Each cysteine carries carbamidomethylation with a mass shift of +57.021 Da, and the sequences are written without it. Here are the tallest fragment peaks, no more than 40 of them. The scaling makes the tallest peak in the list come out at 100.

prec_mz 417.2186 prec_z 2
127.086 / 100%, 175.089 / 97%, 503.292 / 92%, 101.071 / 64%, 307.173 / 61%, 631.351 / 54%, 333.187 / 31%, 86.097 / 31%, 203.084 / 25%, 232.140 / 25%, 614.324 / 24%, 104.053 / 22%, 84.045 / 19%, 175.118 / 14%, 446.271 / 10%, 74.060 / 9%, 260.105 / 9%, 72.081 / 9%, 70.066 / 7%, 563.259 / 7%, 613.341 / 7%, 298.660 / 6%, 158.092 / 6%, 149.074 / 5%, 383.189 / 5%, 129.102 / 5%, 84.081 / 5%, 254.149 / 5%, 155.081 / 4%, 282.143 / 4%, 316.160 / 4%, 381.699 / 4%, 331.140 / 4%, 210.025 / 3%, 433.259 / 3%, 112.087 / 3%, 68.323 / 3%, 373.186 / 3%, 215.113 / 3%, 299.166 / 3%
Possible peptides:
  AMQGLTGR: 0.99
Monoisotopic mass: 832.4225 Da
Intensity explained: 78%
Backbone bonds with an ion: 7 of 7
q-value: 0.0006
Neutral mass: 832.423 Da
Annotated peaks: 74.060 -> imm(T), 84.045 -> imm(Q-NH3), 86.097 -> imm(L/I), 101.071 -> imm(Q), 104.053 -> imm(M), 112.087 -> imm(R-NH3), 158.092 -> y1-NH3, 175.089 -> a2, 175.118 -> y1, 203.084 -> b2, 215.113 -> y2-NH3, 232.140 -> y2, 260.105 -> int. MQ, 307.173 -> y6-H2O²⁺, 316.160 -> y3-NH3, 331.140 -> b3, 333.187 -> y3, 373.186 -> y7-NH3²⁺, 381.699 -> y7²⁺, 446.271 -> y4, 503.292 -> y5, 613.341 -> y6-H2O, 614.324 -> y6-NH3, 631.351 -> y6

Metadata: Species listed for the study: Homo sapiens and Mus musculus. Digestion was done with trypsin. Acquisition was done on Q Exactive.